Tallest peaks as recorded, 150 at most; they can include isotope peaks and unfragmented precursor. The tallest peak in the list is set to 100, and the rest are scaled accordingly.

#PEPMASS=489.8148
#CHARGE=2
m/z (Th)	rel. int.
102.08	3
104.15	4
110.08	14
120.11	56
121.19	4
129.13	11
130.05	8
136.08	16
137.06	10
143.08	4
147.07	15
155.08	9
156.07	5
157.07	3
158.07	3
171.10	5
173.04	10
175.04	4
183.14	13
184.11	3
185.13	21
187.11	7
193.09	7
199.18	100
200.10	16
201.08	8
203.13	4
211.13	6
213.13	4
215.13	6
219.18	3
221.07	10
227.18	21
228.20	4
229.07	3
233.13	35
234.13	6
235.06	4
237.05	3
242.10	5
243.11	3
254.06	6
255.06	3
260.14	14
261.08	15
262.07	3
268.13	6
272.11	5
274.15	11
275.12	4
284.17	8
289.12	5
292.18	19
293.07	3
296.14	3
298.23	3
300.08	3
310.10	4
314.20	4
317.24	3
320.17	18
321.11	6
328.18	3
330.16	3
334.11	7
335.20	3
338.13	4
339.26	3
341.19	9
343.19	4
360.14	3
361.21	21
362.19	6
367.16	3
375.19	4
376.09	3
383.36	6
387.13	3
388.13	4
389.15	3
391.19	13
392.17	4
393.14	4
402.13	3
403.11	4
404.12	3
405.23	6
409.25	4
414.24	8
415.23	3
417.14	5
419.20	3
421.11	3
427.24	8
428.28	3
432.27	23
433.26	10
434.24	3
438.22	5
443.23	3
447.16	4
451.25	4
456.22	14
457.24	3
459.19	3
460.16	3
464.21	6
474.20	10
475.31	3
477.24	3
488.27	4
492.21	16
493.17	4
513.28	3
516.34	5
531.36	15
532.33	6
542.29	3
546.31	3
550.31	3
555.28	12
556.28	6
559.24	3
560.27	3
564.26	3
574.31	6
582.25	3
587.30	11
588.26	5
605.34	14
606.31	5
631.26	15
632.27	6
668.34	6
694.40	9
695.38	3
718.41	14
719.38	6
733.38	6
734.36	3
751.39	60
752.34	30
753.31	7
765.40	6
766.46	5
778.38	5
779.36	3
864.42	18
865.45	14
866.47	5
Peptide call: LFLLTVHK(+8)
How sure: firm, 99%
Formula: C42[13C]6H79N9[15N]2O10; Theoretical neutral mass: 977.6153 Da; Mass error: -0.3 ppm; Source protein: Tyrosine-protein kinase BTK (BTK, Q06187); Organism: Homo sapiens; Precursor neutral mass: 977.615 Da; Order taken from the database: none
Matched peaks: 110.08 [immonium H]; 120.11 [immonium F]; 155.08 [y1]; 233.13 [a2]; 261.08 [b2]; 274.15 [y2-H2O]; 292.18 [y2]; 391.19 [y3]; 392.17 [y3 isotope]; 474.20 [y4-H2O]; 492.21 [y4]; 493.17 [y4 isotope]; 587.30 [y5-H2O]; 605.34 [y5]; 606.31 [y5 isotope]; 718.41 [y6]; 719.38 [y6 isotope]; 865.45 [y7]; 866.47 [y7 isotope]

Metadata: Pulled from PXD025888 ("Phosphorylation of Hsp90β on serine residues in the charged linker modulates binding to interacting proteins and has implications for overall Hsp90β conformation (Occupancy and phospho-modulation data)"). In terms of species, the sample is from Homo sapiens. Mass spectrometer: Orbitrap Fusion. The fragment scans are low resolution (about ±0.5 m/z).